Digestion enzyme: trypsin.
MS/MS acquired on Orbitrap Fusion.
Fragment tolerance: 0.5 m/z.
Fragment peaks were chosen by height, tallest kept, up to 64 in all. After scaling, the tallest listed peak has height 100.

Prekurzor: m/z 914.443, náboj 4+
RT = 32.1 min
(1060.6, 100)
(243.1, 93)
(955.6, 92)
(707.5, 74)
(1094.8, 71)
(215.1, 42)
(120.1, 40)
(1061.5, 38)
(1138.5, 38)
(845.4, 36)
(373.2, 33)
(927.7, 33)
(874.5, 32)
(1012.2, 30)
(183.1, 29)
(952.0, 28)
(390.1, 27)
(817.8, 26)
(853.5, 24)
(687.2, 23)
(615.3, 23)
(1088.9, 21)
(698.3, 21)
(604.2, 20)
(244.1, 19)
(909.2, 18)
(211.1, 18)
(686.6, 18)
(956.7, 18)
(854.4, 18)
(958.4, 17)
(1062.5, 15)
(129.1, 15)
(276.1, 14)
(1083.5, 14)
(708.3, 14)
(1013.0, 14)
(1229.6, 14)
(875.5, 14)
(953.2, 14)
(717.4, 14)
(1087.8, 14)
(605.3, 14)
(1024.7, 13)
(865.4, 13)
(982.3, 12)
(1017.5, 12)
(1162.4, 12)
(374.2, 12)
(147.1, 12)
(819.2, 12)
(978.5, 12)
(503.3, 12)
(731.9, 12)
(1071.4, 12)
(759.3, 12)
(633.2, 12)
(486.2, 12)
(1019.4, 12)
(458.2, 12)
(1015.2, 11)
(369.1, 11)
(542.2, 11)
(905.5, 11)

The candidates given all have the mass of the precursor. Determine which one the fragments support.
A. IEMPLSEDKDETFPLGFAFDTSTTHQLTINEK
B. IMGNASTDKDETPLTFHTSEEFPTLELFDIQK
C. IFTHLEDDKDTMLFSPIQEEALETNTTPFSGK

Which one? A, IEMPLSEDKDETFPLGFAFDTSTTHQLTINEK. Matched b and y ions per candidate: 27 for A, 7 for B and 8 for C.

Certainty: almost certain
Peak assignments: y1+ = 147.1, y2+ = 276.1, y3+ = 390.1, y4+ = 503.3, y5+ = 604.2, y6+ = 717.4, y7+ = 845.4, y8+ = 982.3, y9+ = 1083.5, y15++ = 853.5, y17++ = 955.6, y18++ = 1012.2, y19++ = 1060.6, y19+++ = 707.5, y27+++ = 1024.7, y29+++ = 1094.8, y30+++ = 1138.5, b2+ = 243.1, y1-H2O+ = 129.1, y3-NH3+ = 373.2, y4-NH3+ = 486.2, a2+ = 215.1, F immonium = 120.1